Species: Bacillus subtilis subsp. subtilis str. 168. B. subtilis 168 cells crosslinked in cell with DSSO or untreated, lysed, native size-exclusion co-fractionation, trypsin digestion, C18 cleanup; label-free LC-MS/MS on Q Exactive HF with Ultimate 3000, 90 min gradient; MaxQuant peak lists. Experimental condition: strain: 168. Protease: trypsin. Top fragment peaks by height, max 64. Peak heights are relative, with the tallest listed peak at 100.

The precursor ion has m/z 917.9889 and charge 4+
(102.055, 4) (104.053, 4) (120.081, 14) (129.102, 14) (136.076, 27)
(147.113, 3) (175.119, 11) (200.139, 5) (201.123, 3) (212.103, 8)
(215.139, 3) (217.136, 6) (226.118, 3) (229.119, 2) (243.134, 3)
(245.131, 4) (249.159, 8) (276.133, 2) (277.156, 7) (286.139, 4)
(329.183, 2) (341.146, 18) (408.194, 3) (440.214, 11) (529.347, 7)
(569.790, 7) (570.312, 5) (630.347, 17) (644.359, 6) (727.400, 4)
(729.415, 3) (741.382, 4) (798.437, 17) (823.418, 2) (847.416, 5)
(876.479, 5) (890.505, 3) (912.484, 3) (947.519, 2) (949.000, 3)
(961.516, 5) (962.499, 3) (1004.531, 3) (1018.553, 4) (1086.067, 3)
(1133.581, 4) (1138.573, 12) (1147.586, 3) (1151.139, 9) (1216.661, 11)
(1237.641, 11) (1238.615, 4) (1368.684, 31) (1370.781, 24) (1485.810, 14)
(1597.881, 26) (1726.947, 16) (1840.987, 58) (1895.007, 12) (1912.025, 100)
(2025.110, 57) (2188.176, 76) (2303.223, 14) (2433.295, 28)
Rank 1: AKAEGLDIPNEVMLYIANQIDSNIRELEGALIR
Posterior probability: 0.99
Also possible: none in contention
PTMs: none | Chemical formula: C160H266N44O52S | Calculated monoisotopic mass: 3667.9243 Da | Precursor error: +0.6 ppm | Bond coverage: 16 of 32 | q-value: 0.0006 | Observed mass: 3667.926 Da
Fragment assignments: 102.055 = immonium E, 104.053 = immonium M, 136.076 = immonium Y, 175.119 = y1, 200.139 = b2, 201.123 = LD-CO internal, 212.103 = PN internal, 215.139 = EL-CO internal, 217.136 = ML-CO internal, 229.119 = LD internal, 243.134 = EL internal, 245.131 = ML internal, 277.156 = b6-NH3++, 286.139 = GLD internal, 329.183 = KAE internal, 341.146 = PNE internal, 408.194 = MLY internal, 440.214 = b5-NH3, 529.347 = y5, 569.790 = b11++, 741.382 = b14++, 798.437 = b8, 912.484 = y16-NH3++, 947.519 = y17-H2O++, 1004.531 = b27+++, 1086.067 = y19-NH3++, 1133.581 = y30+++, 1138.573 = b11, 1151.139 = y20++, 1216.661 = y21++, 1237.641 = b12, 1368.684 = b13, 1370.781 = y12, 1485.810 = y13, 1726.947 = y15, 1840.987 = y16, 1895.007 = y17-NH3, 1912.025 = y17, 2025.110 = y18, 2188.176 = y19